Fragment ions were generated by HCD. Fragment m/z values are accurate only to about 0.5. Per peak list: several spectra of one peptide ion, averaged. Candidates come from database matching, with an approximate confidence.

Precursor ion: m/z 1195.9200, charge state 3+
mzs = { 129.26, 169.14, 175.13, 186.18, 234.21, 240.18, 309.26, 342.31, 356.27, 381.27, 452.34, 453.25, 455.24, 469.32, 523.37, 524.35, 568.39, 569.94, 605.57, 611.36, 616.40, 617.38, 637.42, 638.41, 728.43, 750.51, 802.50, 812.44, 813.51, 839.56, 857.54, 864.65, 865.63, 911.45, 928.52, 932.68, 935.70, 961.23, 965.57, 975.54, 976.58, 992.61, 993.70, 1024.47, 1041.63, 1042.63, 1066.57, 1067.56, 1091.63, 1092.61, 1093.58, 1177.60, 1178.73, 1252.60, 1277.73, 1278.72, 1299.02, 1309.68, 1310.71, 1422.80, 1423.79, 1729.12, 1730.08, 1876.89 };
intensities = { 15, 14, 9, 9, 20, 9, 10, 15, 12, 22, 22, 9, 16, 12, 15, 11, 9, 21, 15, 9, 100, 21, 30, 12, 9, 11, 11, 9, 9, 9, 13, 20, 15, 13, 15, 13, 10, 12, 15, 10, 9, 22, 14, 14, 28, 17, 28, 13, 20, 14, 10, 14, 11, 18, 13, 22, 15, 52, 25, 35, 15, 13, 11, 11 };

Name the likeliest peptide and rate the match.
VGQAIDNDDLPAASSVLGPSSDAQWVQNINAAFSK
Posterior probability: 99%
Alternatives: -

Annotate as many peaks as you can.
y6 637.42 | b10 1041.63 | y20^2 1066.57 | y4 452.34 | y3 381.27 | y9 992.61 | y2 234.21 | y8 864.65 | y10 1091.63 | b10 M+1 1042.63 | b12^2 605.57 | b9 928.52 | y5 523.37 | a2 or y1-H2O 129.26 | y9 M+1 993.70 | y10 M+1 1092.61 | b10-NH3 1024.47 | b9-NH3 or b19^2 911.45 | y11 1277.73 | b5 469.32 | y6 M+1 638.41 | b4 356.27 | y7 750.51 | y9-NH3 975.54 | b8 813.51

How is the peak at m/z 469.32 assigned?
You are looking at b5 at m/z 469.32, which corresponds to the first 5 residues (VGQAI), charge 1+.

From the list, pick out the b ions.
b4, b5, b8, b9, b10 and b12.